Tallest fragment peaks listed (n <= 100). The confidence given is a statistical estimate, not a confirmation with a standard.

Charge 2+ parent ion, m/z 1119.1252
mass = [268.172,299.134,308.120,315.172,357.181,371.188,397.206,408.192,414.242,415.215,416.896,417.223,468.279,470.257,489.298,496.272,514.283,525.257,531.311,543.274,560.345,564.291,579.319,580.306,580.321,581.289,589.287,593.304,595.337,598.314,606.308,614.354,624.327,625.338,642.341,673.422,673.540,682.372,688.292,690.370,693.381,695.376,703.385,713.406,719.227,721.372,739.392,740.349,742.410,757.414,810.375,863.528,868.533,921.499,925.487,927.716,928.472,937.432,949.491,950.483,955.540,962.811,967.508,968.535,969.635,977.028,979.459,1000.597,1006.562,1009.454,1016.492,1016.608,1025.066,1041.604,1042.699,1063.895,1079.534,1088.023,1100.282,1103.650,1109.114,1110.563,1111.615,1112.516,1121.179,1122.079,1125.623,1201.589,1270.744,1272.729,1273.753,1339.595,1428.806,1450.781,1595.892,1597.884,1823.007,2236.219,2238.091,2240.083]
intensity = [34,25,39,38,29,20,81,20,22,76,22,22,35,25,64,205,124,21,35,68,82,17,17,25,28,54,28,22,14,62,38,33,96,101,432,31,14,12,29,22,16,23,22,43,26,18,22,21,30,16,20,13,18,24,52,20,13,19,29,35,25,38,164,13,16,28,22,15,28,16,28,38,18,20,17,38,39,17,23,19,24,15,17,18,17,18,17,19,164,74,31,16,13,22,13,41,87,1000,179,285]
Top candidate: VEVSVQPEVPASTQLLATIQK (strong, 90%)
Chemical formula: C99H169N25O33
Calculated mass: 2236.2315 Da
Precursor mass error: +2.0 ppm
Cleavages seen: 9 of 20
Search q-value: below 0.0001
Protein match: Nucleolar protein 11 (NOL11, Q3MHH2)
Order not shown by the fragments: V1-V3, E8-V9, P10-L15, T18-K21
Peaks accounted for:
mz,ion
642.341,b6
496.272,b5-H2O
1270.744,y12
967.508,b9
514.283,b5
624.327,b6-H2O
1823.007,y17
560.345,y5
397.206,b4-H2O
415.215,b4
489.298,y4
598.314,int. PASTQL
581.289,int. PEVPAS
950.483,b9-NH3
673.422,y6
949.491,b9-H2O
955.540,y18++
739.392,b7
721.372,b7-H2O
1595.892,y15

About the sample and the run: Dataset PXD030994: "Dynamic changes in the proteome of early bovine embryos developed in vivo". The sample was sourced from Bos taurus. The proteins had been digested by trypsin. Which instrument? timsTOF Pro.